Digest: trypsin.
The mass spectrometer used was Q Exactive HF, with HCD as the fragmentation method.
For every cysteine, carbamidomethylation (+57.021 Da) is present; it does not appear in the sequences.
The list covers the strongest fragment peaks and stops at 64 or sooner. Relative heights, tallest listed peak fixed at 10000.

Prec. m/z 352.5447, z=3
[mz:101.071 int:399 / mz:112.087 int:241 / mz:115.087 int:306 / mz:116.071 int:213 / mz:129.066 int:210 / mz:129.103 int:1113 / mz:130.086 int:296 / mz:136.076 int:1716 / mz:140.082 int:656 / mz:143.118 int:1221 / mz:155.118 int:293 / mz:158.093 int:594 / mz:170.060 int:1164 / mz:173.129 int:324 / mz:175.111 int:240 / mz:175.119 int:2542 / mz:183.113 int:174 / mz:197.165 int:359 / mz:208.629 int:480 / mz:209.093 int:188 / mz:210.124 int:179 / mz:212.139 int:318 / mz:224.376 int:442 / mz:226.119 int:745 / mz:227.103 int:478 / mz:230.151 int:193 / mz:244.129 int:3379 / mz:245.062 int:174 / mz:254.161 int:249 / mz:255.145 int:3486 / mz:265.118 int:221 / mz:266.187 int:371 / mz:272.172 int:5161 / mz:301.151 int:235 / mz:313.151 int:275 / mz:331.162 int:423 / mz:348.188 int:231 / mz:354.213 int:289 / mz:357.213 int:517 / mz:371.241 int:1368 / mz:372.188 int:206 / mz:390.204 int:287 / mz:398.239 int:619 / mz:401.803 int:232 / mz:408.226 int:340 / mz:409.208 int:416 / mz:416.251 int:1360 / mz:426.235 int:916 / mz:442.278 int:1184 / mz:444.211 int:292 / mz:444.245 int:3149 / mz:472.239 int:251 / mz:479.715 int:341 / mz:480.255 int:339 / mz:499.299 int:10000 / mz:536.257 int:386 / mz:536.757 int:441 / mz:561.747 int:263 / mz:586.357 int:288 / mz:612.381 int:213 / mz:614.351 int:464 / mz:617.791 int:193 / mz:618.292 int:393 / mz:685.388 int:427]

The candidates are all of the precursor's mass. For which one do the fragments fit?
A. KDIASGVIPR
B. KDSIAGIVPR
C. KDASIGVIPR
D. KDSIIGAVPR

The answer is D, KDSIIGAVPR. Matched fragment ions of the b and y series: 4 for A, 8 for B, 4 for C and 11 for D.

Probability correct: 99%
Peak labels: 175.119 (y1) | 272.172 (y2) | 371.241 (y3) | 442.278 (y4) | 499.299 (y5) | 612.381 (y6) | 244.129 (b2) | 331.162 (b3) | 444.245 (b4) | 614.351 (b6) | 685.388 (b7) | 158.093 (y1-NH3) | 254.161 (y2-H2O) | 255.145 (y2-NH3) | 354.213 (y3-NH3) | 398.239 (y8-NH3²⁺) | 226.119 (b2-H2O) | 227.103 (b2-NH3) | 313.151 (b3-H2O) | 426.235 (b4-H2O) | 416.251 (a4) | 586.357 (a6) | 101.071 (GA-CO internal) | 129.066 (GA internal) | 112.087 (imm R-NH3)